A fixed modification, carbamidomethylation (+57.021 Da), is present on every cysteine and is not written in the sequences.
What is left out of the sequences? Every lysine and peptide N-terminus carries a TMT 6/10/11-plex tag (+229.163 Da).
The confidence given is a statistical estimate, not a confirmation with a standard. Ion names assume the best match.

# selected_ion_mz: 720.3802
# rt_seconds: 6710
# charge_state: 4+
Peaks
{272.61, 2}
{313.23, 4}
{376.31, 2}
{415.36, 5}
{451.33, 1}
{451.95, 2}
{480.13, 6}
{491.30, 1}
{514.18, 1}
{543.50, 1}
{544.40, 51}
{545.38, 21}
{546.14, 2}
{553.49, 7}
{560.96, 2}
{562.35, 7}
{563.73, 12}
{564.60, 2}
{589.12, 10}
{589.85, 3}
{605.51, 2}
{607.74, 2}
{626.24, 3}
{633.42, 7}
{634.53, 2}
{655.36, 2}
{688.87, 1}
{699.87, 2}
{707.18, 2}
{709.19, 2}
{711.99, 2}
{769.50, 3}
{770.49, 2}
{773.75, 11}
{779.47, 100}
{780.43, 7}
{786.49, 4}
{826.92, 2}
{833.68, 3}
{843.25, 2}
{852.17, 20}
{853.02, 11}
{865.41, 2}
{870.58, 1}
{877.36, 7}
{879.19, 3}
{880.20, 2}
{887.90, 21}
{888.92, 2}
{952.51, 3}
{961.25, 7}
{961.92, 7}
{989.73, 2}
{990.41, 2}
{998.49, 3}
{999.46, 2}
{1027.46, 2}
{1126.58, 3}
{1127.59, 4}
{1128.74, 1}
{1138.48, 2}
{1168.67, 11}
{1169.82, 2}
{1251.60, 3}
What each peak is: 544.40 is y_3+ | 545.38 is y_3+ isotope | 553.49 is y_6++ | 563.73 is b_8++ | 589.12 is y_7++ | 786.49 is b_12++ | 833.68 is y_11++ | 852.17 is b_13++ | 887.90 is b_14++ | 989.73 is b_16++ | 1027.46 is b_7+ | 1126.58 is b_8+
Putative peptide: DFAGPYFVSEDNMAFGKPAK - 0.99
Modifications: only the fixed ones; Calculated mass: 2877.4980 Da; Mass error: -2.2 ppm; Bond coverage: 8 of 19; From protein: Transmembrane protein 222 (TMEM222, Q9H0R3); Taxon: Homo sapiens; Order not fixed by the main ion series: D1-F7, E10-N12, F15-G16, P18-K20

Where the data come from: Organism of origin: Homo sapiens. Sample details: fraction: 17. The proteins had been digested by trypsin. Setup: Orbitrap Fusion Lumos, CID. Fragment tolerance: 0.5 m/z.